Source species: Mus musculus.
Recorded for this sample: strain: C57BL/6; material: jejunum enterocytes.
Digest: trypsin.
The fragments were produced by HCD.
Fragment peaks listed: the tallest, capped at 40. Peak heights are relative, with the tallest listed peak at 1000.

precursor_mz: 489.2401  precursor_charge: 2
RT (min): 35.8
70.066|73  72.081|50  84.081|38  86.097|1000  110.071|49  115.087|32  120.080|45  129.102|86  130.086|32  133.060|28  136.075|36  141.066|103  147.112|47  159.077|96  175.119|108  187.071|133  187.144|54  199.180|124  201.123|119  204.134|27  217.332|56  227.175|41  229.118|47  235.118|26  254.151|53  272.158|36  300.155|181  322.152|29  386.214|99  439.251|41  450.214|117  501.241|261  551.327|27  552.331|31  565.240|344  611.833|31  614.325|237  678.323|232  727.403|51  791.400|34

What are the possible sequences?
ADILDQM(ox)R
Probability correct: 0.99

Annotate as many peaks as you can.
175.119	y1
322.152	y2
450.214	y3
565.240	y4
678.323	y5
791.400	y6
187.071	b2
300.155	b3
386.214	y3-CH4SO
501.241	y4-CH4SO
614.325	y5-CH4SO
727.403	y6-CH4SO
159.077	a2
272.158	a3
199.180	internal IL-CO
201.123	internal DI-CO
227.175	internal IL
229.118	internal DI
86.097	immonium L/I

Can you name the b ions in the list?
b2 and b3.

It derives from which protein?
Aspartoacylase (Aspa, Q8R3P0), residues 188 to 195.

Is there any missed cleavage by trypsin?
None present.